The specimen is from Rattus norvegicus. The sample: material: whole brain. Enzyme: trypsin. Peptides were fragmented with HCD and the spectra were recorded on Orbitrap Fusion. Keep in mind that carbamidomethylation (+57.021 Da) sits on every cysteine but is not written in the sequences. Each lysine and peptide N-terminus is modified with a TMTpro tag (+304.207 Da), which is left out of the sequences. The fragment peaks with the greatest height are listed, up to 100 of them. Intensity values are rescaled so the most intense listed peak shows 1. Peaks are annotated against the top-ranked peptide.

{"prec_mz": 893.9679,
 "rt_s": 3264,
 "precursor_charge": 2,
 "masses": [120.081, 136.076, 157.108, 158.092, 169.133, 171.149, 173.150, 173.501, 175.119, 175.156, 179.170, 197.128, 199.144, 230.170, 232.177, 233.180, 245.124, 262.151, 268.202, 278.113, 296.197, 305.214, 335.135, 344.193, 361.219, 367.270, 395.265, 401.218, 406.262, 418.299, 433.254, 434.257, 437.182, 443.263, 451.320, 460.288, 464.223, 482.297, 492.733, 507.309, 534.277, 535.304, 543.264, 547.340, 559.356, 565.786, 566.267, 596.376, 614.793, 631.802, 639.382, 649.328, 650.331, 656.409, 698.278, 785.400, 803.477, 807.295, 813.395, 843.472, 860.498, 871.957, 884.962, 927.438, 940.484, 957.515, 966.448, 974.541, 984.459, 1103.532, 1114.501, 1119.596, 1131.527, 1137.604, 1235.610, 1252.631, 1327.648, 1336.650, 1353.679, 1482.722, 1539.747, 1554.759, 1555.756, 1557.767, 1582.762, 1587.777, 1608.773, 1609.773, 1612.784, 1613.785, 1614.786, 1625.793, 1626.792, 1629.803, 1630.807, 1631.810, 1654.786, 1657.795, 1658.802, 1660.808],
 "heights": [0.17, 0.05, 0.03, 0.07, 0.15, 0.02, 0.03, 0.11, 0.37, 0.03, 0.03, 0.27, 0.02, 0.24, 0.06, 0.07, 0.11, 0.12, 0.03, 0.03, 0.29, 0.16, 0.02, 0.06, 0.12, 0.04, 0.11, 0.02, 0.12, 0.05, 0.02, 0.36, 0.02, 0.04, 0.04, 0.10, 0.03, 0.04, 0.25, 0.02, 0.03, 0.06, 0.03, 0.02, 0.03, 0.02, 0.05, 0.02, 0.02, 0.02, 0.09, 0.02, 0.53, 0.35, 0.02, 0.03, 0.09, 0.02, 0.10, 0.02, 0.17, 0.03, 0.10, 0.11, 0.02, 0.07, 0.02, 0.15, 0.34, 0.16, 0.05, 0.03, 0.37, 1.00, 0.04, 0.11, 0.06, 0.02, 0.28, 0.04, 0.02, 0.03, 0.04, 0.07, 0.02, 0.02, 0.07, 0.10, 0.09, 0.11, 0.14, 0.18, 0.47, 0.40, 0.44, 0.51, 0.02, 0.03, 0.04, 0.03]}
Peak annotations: 175.12 -> y(1), 262.15 -> y(2), 361.22 -> y(3), 460.29 -> y(4), 559.36 -> y(5), 656.41 -> y(6), 803.48 -> y(7), 860.50 -> y(8), 974.54 -> y(9), 1137.60 -> y(10), 1252.63 -> y(11), 1353.68 -> y(12), 434.26 -> b(1), 535.30 -> b(2), 650.33 -> b(3), 813.40 -> b(4), 927.44 -> b(5), 984.46 -> b(6), 1131.53 -> b(7), 1327.65 -> b(9), 157.11 -> y(1)-H2O, 158.09 -> y(1)-NH3, 245.12 -> y(2)-NH3, 344.19 -> y(3)-NH3, 443.26 -> y(4)-NH3, 639.38 -> y(6)-NH3, 843.47 -> y(8)-NH3, 957.52 -> y(9)-NH3, 1119.60 -> y(10)-H2O, 1235.61 -> y(11)-NH3, 1336.65 -> y(12)-NH3, 966.45 -> b(6)-H2O, 1114.50 -> b(7)-NH3, 406.26 -> a(1), 507.31 -> a(2), 785.40 -> a(4), 1103.53 -> a(7), 884.96 -> p-H2O 2+, 169.13 -> int PV-CO, 171.15 -> int VV-CO, 197.13 -> int PV, 199.14 -> int VV, 278.11 -> int YN, 296.20 -> int PVV, 335.14 -> int YNG, 395.27 -> int PVVV, 401.22 -> int GFPV, 482.30 -> int PVVVS, 120.08 -> imm F, 136.08 -> imm Y, 305.21 -> whole tag
Match: ETDYNGFPVVVSR (very strong, 99%)
Elemental formula: C74[13C]7H124N18[15N]2O25 | Calculated monoisotopic mass: 1785.9222 Da | Precursor error: -0.5 ppm | Share of listed intensity explained: 63% | Cleavages seen: 12 of 12 | Protein match: H(+)/Cl(-) exchange transporter 4 (Clcn4, P51794) | Organism: Rattus norvegicus | Precursor neutral mass: 1785.921 Da